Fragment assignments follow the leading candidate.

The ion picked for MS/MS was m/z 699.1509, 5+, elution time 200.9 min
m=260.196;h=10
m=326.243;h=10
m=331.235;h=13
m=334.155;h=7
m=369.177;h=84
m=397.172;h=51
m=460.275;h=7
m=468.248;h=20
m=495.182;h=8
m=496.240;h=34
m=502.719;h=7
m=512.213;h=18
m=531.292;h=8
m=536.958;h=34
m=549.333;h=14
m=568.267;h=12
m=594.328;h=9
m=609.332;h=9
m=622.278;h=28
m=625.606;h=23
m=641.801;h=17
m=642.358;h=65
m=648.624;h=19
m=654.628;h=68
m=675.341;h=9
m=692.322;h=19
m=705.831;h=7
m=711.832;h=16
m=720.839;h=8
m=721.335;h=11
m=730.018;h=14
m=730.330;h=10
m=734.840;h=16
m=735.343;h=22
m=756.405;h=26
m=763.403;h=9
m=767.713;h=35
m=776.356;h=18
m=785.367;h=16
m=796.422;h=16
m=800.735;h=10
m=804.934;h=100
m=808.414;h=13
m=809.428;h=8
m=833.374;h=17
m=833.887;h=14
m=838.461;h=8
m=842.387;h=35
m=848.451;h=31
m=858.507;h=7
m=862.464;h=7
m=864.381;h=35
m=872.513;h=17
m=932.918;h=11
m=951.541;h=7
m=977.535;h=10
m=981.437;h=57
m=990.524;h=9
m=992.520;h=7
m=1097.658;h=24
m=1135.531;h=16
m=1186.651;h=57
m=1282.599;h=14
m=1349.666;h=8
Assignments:
m/z 260.196: y2
m/z 331.235: y3
m/z 460.275: y4
m/z 872.513: y8
m/z 1097.658: y10
m/z 549.333: y10^2+
m/z 642.358: y12^2+
m/z 756.405: y15^2+
m/z 804.934: y16^2+
m/z 536.958: y16^3+
m/z 848.451: y17^2+
m/z 1135.531: b11
m/z 568.267: b11^2+
m/z 1282.599: b12
m/z 641.801: b12^2+
m/z 734.840: b13^2+
m/z 785.367: b14^2+
m/z 842.387: b15^2+
m/z 796.422: y16-17^2+
m/z 502.719: b10-18^2+
m/z 776.356: b14-18^2+
m/z 833.374: b15-18^2+
m/z 512.213: PNGGGE internal
m/z 735.343: b13^2+ isotope
Peptide call: FN[+0.9840]GGGHINHSIFWTNLSPNGGGEPKGELLEAIK
Confidence: 0.80
Runners-up: FNGGGHIN[+0.9840]HSIFWTNLSPNGGGEPKGELLEAIK - 0.10
Protein's organism: Homo sapiens

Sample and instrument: The sample is from Homo sapiens. Recorded for this sample: material: high-grade serous ovarian tumour tissue; clinical group: high-grade serous ovarian cancer. Enzyme used for proteolysis: trypsin. Fragmentation = HCD.